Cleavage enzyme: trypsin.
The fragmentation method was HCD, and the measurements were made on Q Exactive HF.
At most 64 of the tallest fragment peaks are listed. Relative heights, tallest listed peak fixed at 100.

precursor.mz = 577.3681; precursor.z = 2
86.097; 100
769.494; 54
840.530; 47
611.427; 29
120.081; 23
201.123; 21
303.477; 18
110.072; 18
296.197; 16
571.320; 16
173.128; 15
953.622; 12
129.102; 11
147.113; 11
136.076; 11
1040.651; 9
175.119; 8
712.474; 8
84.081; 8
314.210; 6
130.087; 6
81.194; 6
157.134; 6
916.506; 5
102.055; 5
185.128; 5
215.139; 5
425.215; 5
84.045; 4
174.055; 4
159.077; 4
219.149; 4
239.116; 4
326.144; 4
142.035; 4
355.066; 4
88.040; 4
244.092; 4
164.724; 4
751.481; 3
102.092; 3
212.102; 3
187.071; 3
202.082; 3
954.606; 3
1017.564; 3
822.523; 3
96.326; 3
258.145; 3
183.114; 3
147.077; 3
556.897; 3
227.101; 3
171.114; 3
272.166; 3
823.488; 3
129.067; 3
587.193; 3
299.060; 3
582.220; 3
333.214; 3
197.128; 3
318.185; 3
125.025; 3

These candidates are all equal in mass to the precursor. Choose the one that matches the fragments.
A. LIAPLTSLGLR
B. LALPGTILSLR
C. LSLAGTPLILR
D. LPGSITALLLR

Answer: C
For the b and y ions, the match counts are 2 for A, 3 for B, 9 for C and 2 for D.

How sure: 0.99
Fragment ions: {"175.119": "y1 +R", "611.427": "y5", "712.474": "y6 +T", "769.494": "y7 +G", "840.530": "y8 +A", "953.622": "y9 +L", "1040.651": "y10 +S", "201.123": "b2 +LS", "314.210": "b3 +L", "751.481": "y7-H2O", "822.523": "y8-H2O", "183.114": "b2-H2O", "296.197": "b3-H2O", "173.128": "a2", "129.067": "internal-AG", "157.134": "internal-LA-CO", "159.077": "internal-GT", "185.128": "internal-LA", "86.097": "imm L/I"}